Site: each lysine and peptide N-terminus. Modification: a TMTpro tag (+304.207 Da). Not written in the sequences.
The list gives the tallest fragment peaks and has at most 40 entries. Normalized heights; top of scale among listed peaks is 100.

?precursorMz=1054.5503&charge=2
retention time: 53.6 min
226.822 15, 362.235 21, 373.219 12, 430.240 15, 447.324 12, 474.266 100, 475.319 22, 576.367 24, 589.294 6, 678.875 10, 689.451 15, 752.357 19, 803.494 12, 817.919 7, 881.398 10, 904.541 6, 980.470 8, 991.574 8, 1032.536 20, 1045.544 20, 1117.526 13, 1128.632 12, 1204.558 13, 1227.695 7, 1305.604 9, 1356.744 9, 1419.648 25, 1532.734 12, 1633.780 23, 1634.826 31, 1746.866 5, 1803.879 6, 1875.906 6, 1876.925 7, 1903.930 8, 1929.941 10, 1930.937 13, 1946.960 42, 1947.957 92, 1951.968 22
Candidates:
1. GITINTSHVEYDTPTR | confident, 99%
Chemical formula: C85[13C]7H147N23[15N]2O31; Precursor mass error: -0.5 ppm; Explained intensity: 65%; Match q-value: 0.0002; Neutral mass: 2107.086 Da; Order taken from the database: P14-R16
Annotation:
226.822 15 <?>, 362.235 21 <b(1)+>, 373.219 12 <y(3)+>, 430.240 15 <?>, 447.324 12 <a(2)+>, 474.266 100 <y(4)+>, 475.319 22 <b(2)+>, 576.367 24 <b(3)+>, 589.294 6 <y(5)+>, 678.875 10 <b(10)++>, 689.451 15 <b(4)+>, 752.357 19 <y(6)+>, 803.494 12 <b(5)+>, 817.919 7 <b(12)++>, 881.398 10 <y(7)+>, 904.541 6 <b(6)+>, 980.470 8 <y(8)+>, 991.574 8 <b(7)+>, 1032.536 20 <?>, 1045.544 20 <prec-H2O++>, 1117.526 13 <y(9)+>, 1128.632 12 <b(8)+>, 1204.558 13 <y(10)+>, 1227.695 7 <b(9)+>, 1305.604 9 <y(11)+>, 1356.744 9 <b(10)+>, 1419.648 25 <y(12)+>, 1532.734 12 <y(13)+>, 1633.780 23 <y(14)+>, 1634.826 31 <b(12)+>, 1746.866 5 <y(15)+>, 1803.879 6 <?>, 1875.906 6 <?>, 1876.925 7 <?>, 1903.930 8 <?>, 1929.941 10 <?>, 1930.937 13 <?>, 1946.960 42 <?>, 1947.957 92 <?>, 1951.968 22 <?>

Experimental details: The sample was digested using trypsin. Note that the instrument was Orbitrap Fusion Lumos.